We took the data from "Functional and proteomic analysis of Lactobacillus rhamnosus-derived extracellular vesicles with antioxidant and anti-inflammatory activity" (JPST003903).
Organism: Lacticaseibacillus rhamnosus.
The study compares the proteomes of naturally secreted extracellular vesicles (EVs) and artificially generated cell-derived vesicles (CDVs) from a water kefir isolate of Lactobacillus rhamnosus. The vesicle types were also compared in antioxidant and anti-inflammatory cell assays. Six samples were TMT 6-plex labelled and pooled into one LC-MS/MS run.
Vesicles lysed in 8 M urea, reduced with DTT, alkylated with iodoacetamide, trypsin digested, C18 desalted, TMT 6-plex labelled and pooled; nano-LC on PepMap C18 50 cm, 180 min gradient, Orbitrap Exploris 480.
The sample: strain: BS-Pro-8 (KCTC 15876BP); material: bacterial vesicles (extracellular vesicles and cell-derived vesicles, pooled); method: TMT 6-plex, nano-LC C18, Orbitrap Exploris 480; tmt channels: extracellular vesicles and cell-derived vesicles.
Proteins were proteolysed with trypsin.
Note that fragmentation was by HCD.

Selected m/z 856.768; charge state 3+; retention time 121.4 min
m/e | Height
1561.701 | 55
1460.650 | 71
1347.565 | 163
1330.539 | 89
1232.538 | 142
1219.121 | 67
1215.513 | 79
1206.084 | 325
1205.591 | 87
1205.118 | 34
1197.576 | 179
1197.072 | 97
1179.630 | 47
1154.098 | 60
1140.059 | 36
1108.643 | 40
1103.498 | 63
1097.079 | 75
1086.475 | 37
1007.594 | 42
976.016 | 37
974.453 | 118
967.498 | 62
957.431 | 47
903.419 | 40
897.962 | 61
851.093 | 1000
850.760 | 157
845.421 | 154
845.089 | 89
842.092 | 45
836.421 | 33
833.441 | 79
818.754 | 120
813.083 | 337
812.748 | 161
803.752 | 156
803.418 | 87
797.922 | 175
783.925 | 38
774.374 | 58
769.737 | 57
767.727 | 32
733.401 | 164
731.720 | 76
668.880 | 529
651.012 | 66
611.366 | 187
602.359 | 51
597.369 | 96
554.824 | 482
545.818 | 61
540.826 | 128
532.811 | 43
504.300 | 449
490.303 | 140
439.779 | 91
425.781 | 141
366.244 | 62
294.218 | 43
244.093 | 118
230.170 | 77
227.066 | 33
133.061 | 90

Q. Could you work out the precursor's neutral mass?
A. Applying (m/z − 1.00728) × 3 yields 2567.282 Da.

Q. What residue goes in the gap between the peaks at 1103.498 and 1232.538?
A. The difference is 129.040, which corresponds to glutamate (E), residue mass 129.043.

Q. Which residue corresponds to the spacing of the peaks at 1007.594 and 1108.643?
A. The peaks are 101.049 apart, matching threonine (T) with residue mass 101.048.

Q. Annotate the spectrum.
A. 133.061 (y1 +N); 774.374 (y6); 903.419 (y7 +E); 974.453 (y8 +A); 1103.498 (y9 +E); 1232.538 (y10 +E); 1347.565 (y11 +D); 1460.650 (y12 +I); 1561.701 (y13 +T); 294.218 (b1++ +[TMT6plex]-K[TMT6plex]); 366.244 (b3++ +SG); 439.779 (b4++ +F); 1007.594 (b5 +E); 504.300 (b5++); 1108.643 (b6 +T); 554.824 (b6++); 611.366 (b7++ +I); 668.880 (b8++ +D); 733.401 (b9++ +E); 797.922 (b10++ +E); 833.441 (b11++ +A); 897.962 (b12++ +E); 976.016 (b13++ +R); 1097.079 (b15++ +LE); 1154.098 (b16++ +N); 244.093 (y2-H2O); 957.431 (y8-NH3); 1086.475 (y9-NH3); 1215.513 (y10-NH3); 1330.539 (y11-NH3); 545.818 (b6-H2O++); 602.359 (b7-H2O++); 967.498 (b13-NH3++); 850.760 (parent-H2O+++); 851.093 (parent-NH3+++); 230.170 (cleaved tag)

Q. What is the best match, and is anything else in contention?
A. [TMT6plex]-K[TMT6plex]SGFETIDEEAERLENEN (prob. 0.99)

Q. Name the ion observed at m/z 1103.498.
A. What appears at m/z 1103.498 is y9, namely the last 9 residues (EAERLENEN), charge 1+.

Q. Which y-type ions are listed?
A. y1, y6, y7, y8, y9, y10, y11, y12 and y13.

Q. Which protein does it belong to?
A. Uncharacterized protein (CYJ91_09600, A0A2R7CNF5), residues 30 to 47.

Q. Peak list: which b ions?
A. b1, b3, b4, b5, b6, b7, b8, b9, b10, b11, b12, b13, b15 and b16.